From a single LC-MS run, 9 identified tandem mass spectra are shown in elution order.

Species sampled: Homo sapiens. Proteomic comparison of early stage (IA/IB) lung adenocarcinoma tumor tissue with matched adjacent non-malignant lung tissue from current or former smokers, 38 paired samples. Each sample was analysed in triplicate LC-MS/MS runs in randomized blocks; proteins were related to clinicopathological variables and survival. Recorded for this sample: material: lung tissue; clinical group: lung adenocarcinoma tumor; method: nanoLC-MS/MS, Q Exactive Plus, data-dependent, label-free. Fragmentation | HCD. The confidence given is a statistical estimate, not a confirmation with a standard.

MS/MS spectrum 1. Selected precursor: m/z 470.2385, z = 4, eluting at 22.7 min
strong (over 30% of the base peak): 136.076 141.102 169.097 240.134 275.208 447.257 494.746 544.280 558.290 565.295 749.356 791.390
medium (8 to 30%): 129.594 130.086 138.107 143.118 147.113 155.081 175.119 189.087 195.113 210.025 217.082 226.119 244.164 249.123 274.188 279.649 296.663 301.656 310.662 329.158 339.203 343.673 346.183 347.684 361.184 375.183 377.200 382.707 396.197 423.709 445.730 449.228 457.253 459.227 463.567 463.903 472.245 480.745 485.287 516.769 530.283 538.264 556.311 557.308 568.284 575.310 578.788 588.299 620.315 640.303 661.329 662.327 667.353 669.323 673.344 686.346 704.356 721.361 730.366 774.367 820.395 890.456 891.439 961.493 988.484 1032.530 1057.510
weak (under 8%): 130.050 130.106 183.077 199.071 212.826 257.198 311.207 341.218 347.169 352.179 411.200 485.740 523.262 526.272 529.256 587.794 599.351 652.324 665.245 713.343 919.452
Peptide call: GRDKYEPAAVSEQGDKK [0.99]
PTMs: none | Protein match: Sodium/potassium-transporting ATPase subunit alpha-1 (ATP1A1, P05023) | Neutral mass: 1876.925 Da | Stretches of unproven order: G1-D3, G14-D15
What each peak is: 494.746 is b(9)^2, 275.208 is y(2), 136.076 is imm(Y), 791.390 is y(7), 749.356 is b(6), 169.097 is int PA, 447.257 is y(4), 240.134 is int PAA, 544.280 is b(10)^2, 558.290 is y(5)-NH3, 141.102 is int PA-CO, 565.295 is y(11)^2, 147.113 is y(1), 459.227 is b(8)^2, 129.594 is y(2)-NH3^2, 301.656 is b(5)-H2O^2, 377.200 is y(11)^3, 130.086 is y(1)-NH3, 575.310 is y(5), 375.183 is b(6)^2, 578.788 is b(11)-H2O^2, 704.356 is y(6), 457.253 is b(4), 472.245 is y(9)-H2O^2, 217.082 is int SE, 557.308 is y(5)-H2O, 423.709 is b(7)^2, 961.493 is y(9), 310.662 is b(5)^2, 721.361 is a(6), 138.107 is y(2)^2, 339.203 is int PAAV, 329.158 is b(3), 774.367 is y(7)-NH3, 1032.530 is y(10), 396.197 is y(7)^2, 189.087 is int SE-CO, 279.649 is y(5)-NH3^2, 890.456 is y(8), 343.673 is y(6)-H2O^2, 686.346 is y(6)-H2O, 445.730 is y(8)^2, 620.315 is b(5), 516.769 is y(10)^2, 988.484 is b(9), 587.794 is b(11)^2, 652.324 is b(12)^2, 199.071 is int SE-H2O, 485.740 is b(9)-H2O^2, 257.198 is y(2)-H2O

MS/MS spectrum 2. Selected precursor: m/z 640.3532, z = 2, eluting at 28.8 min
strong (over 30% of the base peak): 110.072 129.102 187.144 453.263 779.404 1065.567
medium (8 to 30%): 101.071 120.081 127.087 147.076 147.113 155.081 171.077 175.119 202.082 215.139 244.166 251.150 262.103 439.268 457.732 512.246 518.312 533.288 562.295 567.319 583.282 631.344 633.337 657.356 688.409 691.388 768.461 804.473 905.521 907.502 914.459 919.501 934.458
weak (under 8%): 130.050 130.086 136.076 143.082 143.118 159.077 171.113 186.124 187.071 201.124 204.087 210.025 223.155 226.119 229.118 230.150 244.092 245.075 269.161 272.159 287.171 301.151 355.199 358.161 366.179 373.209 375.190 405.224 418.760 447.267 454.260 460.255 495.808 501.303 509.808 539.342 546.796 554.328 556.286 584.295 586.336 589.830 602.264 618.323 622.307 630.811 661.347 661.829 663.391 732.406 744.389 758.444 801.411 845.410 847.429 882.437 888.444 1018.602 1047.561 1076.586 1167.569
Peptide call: TIGTKPVAHIDQ [0.99]
PTMs: none | Protein match: T-complex protein 1 subunit delta (CCT4, P50991) | Neutral mass: 1278.692 Da | Stretches of unproven order: P6-V7
What each peak is: 187.144 is a(2), 779.404 is y(7), 453.263 is b(9)^2, 1065.567 is y(10), 110.072 is imm(H), 215.139 is b(2), 567.319 is b(11)^2, 262.103 is y(2), 905.521 is b(9), 147.076 is y(1), 768.461 is b(8), 512.246 is y(4), 583.282 is y(5), 633.337 is int PVAHID, 244.166 is a(3), 907.502 is y(8), 631.344 is precursor-H2O^2, 533.288 is y(10)^2, 101.071 is imm(Q), 518.312 is int PVAHI, 251.150 is int HI, 405.224 is int PVAH, 244.092 is y(2)-H2O, 269.161 is int GTK-H2O, 229.118 is int ID, 1047.561 is y(10)-H2O, 272.159 is b(3), 159.077 is int GT, 230.150 is int TK, 245.075 is y(2)-NH3, 373.209 is b(4), 287.171 is int GTK, 143.118 is int IG-CO, 375.190 is y(3), 201.124 is int ID-CO, 589.830 is y(11)^2, 1018.602 is b(10), 223.155 is int HI-CO, 355.199 is b(4)-H2O, 509.808 is b(10)^2, 130.050 is y(1)-NH3, 358.161 is y(3)-NH3, 501.303 is b(5), 366.179 is int HID, 171.113 is int IG

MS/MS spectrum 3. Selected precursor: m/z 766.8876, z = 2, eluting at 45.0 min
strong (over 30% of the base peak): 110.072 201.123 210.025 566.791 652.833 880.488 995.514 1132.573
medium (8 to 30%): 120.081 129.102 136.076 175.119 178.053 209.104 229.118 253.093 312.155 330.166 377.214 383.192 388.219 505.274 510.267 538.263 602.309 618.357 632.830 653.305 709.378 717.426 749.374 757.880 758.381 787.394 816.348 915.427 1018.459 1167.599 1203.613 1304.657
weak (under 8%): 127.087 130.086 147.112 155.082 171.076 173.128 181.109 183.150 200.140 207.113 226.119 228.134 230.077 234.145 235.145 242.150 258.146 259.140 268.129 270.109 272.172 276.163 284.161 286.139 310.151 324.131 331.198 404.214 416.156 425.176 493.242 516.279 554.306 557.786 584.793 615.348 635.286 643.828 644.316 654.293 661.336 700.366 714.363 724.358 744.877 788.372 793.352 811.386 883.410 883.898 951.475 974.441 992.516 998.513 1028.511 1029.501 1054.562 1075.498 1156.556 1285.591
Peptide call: N[Deamidated]LTAHDYVIQTTR [0.99]
PTMs: deamidation on N1 | Protein match: Napsin-A (NAPSA, O96009) | Neutral mass: 1531.761 Da | Stretches of unproven order: none
What each peak is: 995.514 is y(8), 566.791 is y(9)^2, 1132.573 is y(9), 880.488 is y(7), 110.072 is imm(H), 201.123 is a(2), 652.833 is y(11)^2, 618.357 is y(5), 1203.613 is y(10), 312.155 is b(3)-H2O, 229.118 is b(2), 717.426 is y(6), 758.381 is precursor-NH3^2, 602.309 is y(10)^2, 175.119 is y(1), 330.166 is b(3), 383.192 is b(4)-H2O, 510.267 is a(5), 136.076 is imm(Y), 757.880 is precursor-H2O^2, 538.263 is b(5), 253.093 is int HD, 505.274 is y(4), 709.378 is y(12)^2, 915.427 is b(8), 816.348 is b(7), 1304.657 is y(11), 209.104 is int AH, 377.214 is y(3), 425.176 is int TAHD, 1028.511 is b(9), 643.828 is y(11)-H2O^2, 181.109 is int AH-CO, 310.151 is int TAH, 700.366 is y(12)-H2O^2, 324.131 is int AHD, 259.140 is y(2)-NH3, 557.786 is y(9)-H2O^2, 416.156 is int HDY, 1156.556 is b(10), 644.316 is y(11)-NH3^2, 242.150 is int IQ

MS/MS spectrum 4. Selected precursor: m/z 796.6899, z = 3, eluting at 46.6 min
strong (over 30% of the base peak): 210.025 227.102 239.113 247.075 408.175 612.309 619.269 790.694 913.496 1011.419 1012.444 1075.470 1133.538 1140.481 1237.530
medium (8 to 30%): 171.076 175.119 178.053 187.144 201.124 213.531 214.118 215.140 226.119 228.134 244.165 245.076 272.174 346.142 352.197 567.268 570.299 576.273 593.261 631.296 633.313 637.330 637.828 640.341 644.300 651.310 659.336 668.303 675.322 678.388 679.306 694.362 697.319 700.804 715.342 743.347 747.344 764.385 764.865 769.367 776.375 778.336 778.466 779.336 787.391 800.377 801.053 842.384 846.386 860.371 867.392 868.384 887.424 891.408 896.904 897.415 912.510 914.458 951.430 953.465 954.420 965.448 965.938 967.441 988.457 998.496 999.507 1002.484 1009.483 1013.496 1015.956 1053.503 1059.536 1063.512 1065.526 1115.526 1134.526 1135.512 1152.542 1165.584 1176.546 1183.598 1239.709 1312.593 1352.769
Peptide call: EDITHTYKYPEGSSEEREAF [0.99]
PTMs: none | Protein match: Protein-glutamine gamma-glutamyltransferase 2 (TGM2, P21980) | Neutral mass: 2387.048 Da | Stretches of unproven order: E1-D2, E11-G12, S14-E15, E16-F20
What each peak is: 619.269 is y(11)^2, 1237.530 is y(11), 790.694 is precursor-H2O^3, 1133.538 is b(9)-H2O, 1140.481 is y(10), 245.076 is b(2), 352.197 is int ITH, 697.319 is b(6), 567.268 is b(9)-H2O^2, 700.804 is y(12)^2, 651.310 is y(5), 1134.526 is b(9)-NH3, 965.448 is y(16)^2, 867.392 is y(7), 896.904 is y(15)^2, 679.306 is b(6)-H2O, 1015.956 is y(17)^2, 954.420 is y(8), 846.386 is y(14)^2, 576.273 is b(9)^2, 1063.512 is y(18)-H2O^2, 860.371 is b(7)

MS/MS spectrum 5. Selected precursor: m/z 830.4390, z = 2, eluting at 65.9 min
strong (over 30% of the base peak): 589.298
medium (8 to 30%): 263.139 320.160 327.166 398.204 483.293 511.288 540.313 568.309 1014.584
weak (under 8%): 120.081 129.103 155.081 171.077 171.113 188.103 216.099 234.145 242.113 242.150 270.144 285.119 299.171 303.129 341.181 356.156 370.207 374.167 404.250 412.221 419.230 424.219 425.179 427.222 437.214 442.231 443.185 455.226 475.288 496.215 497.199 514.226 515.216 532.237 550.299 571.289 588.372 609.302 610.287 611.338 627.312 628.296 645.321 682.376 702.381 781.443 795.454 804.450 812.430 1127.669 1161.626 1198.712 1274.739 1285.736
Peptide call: ASNTSALPISEIAAVSK with an M+1 precursor [0.90]
PTMs: none | Protein match: Trifunctional enzyme subunit alpha, mitochondrial (HADHA, P40939) | Neutral mass: 1658.863 Da (M+1 peak) | Stretches of unproven order: A1-T4, P8-I9, S10-E11, A14-V15, S16-K17
What each peak is: 1014.584 is y(10), 1127.669 is y(11), 514.226 is b(6)-H2O, 1198.712 is y(12), 1285.736 is y(13), 374.167 is b(4), 443.185 is b(5)-H2O, 475.288 is y(5), 627.312 is b(7)-H2O, 628.296 is b(7)-NH3, 804.450 is y(8), 356.156 is b(4)-H2O, 129.103 is y(1)-H2O, 532.237 is b(6), 404.250 is y(4), 234.145 is y(2), 588.372 is y(6), 645.321 is b(7)

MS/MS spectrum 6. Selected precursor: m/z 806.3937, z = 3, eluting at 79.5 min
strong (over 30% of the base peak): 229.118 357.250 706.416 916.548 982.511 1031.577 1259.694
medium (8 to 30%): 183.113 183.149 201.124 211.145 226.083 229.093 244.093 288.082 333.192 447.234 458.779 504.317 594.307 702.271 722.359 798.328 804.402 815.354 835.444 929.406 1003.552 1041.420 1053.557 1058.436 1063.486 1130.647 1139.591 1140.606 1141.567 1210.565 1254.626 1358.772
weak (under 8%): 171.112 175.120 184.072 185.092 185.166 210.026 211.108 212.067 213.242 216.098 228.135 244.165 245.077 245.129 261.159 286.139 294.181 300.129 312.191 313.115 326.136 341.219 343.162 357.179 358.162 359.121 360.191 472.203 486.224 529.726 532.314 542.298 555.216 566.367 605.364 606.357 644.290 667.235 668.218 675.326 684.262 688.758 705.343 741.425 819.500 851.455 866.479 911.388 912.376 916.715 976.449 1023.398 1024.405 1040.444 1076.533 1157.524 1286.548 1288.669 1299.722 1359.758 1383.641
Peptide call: NNADGTEINEVEVDPITTFPLK with an M+1 precursor [0.90]
PTMs: none | Protein match: Collagen alpha-1(XIV) chain (COL14A1, Q05707) | Neutral mass: 2416.159 Da (M+1 peak) | Stretches of unproven order: D4-E7, P20-K22
What each peak is: 916.548 is y(8), 1031.577 is y(9), 1259.694 is y(11), 357.250 is y(3), 706.416 is y(6), 229.118 is int EV, 1130.647 is y(10), 244.093 is int NE, 229.093 is b(2), 1058.436 is b(10), 458.779 is y(8)^2, 201.124 is int EV-CO, 183.149 is int PI-CO, 702.271 is b(7), 226.083 is int NE-H2O, 1041.420 is b(10)-NH3, 798.328 is b(8)-NH3, 815.354 is b(8), 504.317 is y(4), 929.406 is b(9), 211.145 is int PI, 1358.772 is y(12), 819.500 is y(7), 228.135 is int IN, 212.067 is b(2)-NH3, 605.364 is y(5), 300.129 is b(3), 684.262 is b(7)-H2O, 358.162 is int EVE, 357.179 is int EIN, 211.108 is int EV-H2O, 912.376 is b(9)-NH3, 1157.524 is b(11), 216.098 is int NE-CO, 555.216 is b(6)-H2O, 1040.444 is b(10)-H2O, 294.181 is y(5)-H2O^2, 343.162 is int NEV, 472.203 is int NEVE, 911.388 is b(9)-H2O, 1286.548 is b(12), 486.224 is int EINE, 245.129 is int FP, 312.191 is int PIT

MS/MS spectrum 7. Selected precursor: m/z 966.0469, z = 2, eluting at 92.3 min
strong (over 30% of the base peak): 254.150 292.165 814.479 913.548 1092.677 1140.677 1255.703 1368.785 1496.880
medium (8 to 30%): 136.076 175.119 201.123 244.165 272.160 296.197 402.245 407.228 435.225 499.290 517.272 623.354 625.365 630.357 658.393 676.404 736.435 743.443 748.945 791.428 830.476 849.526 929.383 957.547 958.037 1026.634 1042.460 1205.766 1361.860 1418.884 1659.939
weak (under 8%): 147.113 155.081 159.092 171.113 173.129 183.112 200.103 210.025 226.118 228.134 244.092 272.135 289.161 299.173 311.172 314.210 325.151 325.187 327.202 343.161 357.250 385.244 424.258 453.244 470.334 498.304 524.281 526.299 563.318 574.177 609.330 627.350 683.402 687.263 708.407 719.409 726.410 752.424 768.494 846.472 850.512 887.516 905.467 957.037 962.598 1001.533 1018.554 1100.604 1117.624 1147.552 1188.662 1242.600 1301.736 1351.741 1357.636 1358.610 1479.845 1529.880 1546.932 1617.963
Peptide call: ASIYKLDNLVAILDINR [0.99]
PTMs: none | Protein match: Transketolase (TKT, P29401) | Neutral mass: 1930.079 Da | Stretches of unproven order: A1-I3
What each peak is: 1368.785 is y(12), 1255.703 is y(11), 814.479 is y(7), 913.548 is y(8), 254.150 is b(3)-H2O, 1140.677 is y(10), 292.165 is int YK, 1496.880 is y(13), 676.404 is b(6), 402.245 is y(3), 630.357 is y(5), 272.160 is b(3), 748.945 is y(13)^2, 1026.634 is y(9), 830.476 is y(14)^2, 743.443 is y(6), 244.165 is a(3), 136.076 is imm(Y), 517.272 is y(4), 957.547 is precursor-NH3^2, 791.428 is b(7), 175.119 is y(1), 1659.939 is y(14), 435.225 is b(4), 201.123 is int SI, 407.228 is a(4), 658.393 is b(6)-H2O, 1018.554 is b(9), 957.037 is precursor-H2O^2, 726.410 is y(6)-NH3, 1117.624 is b(10), 289.161 is y(2), 905.467 is b(8), 1001.533 is b(9)-NH3, 173.129 is int SI-CO, 563.318 is b(5), 228.134 is int NL, 1188.662 is b(11), 183.112 is int SI-H2O, 343.161 is int LDN, 327.202 is int NLV, 1100.604 is b(10)-NH3, 1301.736 is b(12), 453.244 is b(8)^2, 1479.845 is y(13)-NH3, 272.135 is y(2)-NH3, 171.113 is int VA

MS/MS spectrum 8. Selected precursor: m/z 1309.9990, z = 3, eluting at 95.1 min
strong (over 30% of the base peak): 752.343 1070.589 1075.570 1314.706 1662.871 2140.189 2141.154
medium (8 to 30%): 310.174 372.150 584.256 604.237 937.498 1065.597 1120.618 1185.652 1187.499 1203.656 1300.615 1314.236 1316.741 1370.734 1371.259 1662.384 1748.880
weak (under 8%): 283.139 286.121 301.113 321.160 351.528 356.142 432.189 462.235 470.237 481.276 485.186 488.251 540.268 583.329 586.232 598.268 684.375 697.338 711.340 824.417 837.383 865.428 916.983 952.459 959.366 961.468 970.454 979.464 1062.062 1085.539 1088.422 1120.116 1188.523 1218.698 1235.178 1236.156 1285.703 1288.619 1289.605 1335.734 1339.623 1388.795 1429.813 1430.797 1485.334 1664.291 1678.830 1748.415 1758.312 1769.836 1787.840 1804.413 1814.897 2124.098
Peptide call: MTAQGDPEEEVIGTVMVPGSQNNLLLKPLLPDTEYK with an M+1 precursor [0.90]
PTMs: none | Protein match: Collagen alpha-1(XIV) chain (COL14A1, Q05707) | Neutral mass: 3926.975 Da (M+1 peak) | Stretches of unproven order: M1-Q4, G5-D6, P7-E9, I12-G13, P18-L24, P28-L29, P31-D32, T33-E34, Y35-K36
What each peak is: 1070.589 is y(19)^2, 1075.570 is y(9), 752.343 is y(6), 2140.189 is y(19), 604.237 is b(6), 1187.499 is b(11), 1185.652 is y(21)^2, 1370.734 is y(25)^2, 1203.656 is y(10), 1120.618 is y(20)^2+i, 1316.741 is y(11), 1662.384 is y(30)^2, 584.256 is int PEEEV, 372.150 is int AQGD, 310.174 is y(2), 1120.116 is y(20)^2, 540.268 is y(4), 1429.813 is y(12), 485.186 is int PEEE, 865.428 is y(7), 432.189 is b(4), 1088.422 is b(10), 1062.062 is y(19)-NH3^2, 286.121 is b(3)-H2O, 1787.840 is b(17), 1769.836 is b(17)-H2O, 301.113 is int QGD, 1235.178 is y(22)^2, 1285.703 is y(23)^2, 1748.415 is y(32)^2, 697.338 is int PEEEVI, 959.366 is b(9), 586.232 is b(6)-H2O, 470.237 is int QNNL

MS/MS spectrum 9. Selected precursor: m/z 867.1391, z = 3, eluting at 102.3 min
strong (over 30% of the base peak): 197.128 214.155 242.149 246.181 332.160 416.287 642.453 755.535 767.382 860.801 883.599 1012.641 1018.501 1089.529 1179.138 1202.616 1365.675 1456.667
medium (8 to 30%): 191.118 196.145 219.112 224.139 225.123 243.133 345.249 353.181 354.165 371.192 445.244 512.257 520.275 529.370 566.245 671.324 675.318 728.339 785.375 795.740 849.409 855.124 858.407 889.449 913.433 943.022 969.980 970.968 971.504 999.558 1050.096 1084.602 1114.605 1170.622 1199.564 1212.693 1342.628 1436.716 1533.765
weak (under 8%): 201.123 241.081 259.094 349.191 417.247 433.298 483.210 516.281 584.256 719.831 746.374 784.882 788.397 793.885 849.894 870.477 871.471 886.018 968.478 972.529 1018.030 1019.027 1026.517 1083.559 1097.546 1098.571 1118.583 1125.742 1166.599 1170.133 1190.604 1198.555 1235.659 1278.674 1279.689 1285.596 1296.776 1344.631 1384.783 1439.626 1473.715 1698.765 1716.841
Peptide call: QIEETIDRETSGNLEQLLLAVVK with an M+1 precursor [0.90]
PTMs: none | Protein match: Annexin A5 (ANXA5, P08758) | Neutral mass: 2598.395 Da (M+1 peak) | Stretches of unproven order: D7-S11, G12-L14, V22-K23
What each peak is: 860.801 is precursor-H2O^3, 214.155 is a(2), 1179.138 is y(21)^2, 883.599 is y(8), 1012.641 is y(9), 416.287 is y(4), 755.535 is y(7), 642.453 is y(6), 246.181 is y(2), 242.149 is b(2), 1456.667 is b(13)-NH3, 1114.605 is y(20)^2, 785.375 is b(14)-NH3^2, 1050.096 is y(19)^2, 529.370 is y(5), 1170.622 is y(21)-NH3^2, 849.409 is b(15)-H2O^2, 353.181 is b(3)-H2O, 728.339 is b(13)-H2O^2, 224.139 is b(2)-H2O, 913.433 is b(16)-H2O^2, 969.980 is b(17)-H2O^2, 345.249 is y(3), 858.407 is b(15)^2, 943.022 is y(17)^2, 354.165 is b(3)-NH3, 999.558 is y(18)^2, 1342.628 is b(12)-NH3, 225.123 is b(2)-NH3, 671.324 is b(12)-H2O^2, 1199.564 is b(10)-NH3+i, 371.192 is b(3), 243.133 is int IE, 1698.765 is b(15)-NH3, 584.256 is b(5)-NH3, 1118.583 is b(20)-H2O^2, 1285.596 is b(11)-NH3, 1170.133 is y(21)-H2O^2, 793.885 is b(14)^2, 1083.559 is b(19)-NH3^2, 1026.517 is b(18)-H2O^2, 1198.555 is b(10)-NH3, 849.894 is b(15)-NH3^2, 259.094 is int EE, 784.882 is b(14)-H2O^2, 483.210 is b(4)-NH3, 1296.776 is y(12), 1235.659 is y(22)^2, 968.478 is b(8)-NH3, 241.081 is int EE-H2O